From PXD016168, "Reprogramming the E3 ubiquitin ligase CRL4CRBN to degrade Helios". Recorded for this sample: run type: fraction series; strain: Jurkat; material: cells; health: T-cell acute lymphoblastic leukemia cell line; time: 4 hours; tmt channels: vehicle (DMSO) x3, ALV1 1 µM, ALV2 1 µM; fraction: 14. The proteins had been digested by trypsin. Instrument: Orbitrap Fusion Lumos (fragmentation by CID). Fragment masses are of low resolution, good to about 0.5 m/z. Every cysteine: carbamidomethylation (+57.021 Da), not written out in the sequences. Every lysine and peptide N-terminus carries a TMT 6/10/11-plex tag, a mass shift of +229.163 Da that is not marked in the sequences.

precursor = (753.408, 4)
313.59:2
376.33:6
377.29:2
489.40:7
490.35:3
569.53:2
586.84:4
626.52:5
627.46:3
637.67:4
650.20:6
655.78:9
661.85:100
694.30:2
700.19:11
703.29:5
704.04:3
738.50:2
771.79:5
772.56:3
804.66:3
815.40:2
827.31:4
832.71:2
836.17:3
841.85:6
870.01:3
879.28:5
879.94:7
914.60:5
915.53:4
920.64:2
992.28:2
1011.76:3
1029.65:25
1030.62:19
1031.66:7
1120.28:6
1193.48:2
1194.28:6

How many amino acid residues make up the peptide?
22 residues.

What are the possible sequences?
1. LLLTEDDPQSQHMTLSQAFHLK | 0.99

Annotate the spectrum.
{"y1": 376.33, "y2": 489.40, "y3": 626.52, "y15^3": 661.85, "y16^3": 700.19, "b3": 569.53, "b6": 914.60, "b7": 1029.65, "y15-18^3 or y15-17^3": 655.78, "y1 M+1": 377.29, "y2 M+1": 490.35, "b7 M+1": 1030.62}

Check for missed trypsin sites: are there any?
No site was missed.

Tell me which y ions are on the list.
y1, y2, y3, y15 and y16.

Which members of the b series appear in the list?
b3, b6 and b7.

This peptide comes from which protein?
Cytoskeleton-associated protein 2 (CKAP2, Q8WWK9), residues 130 to 151.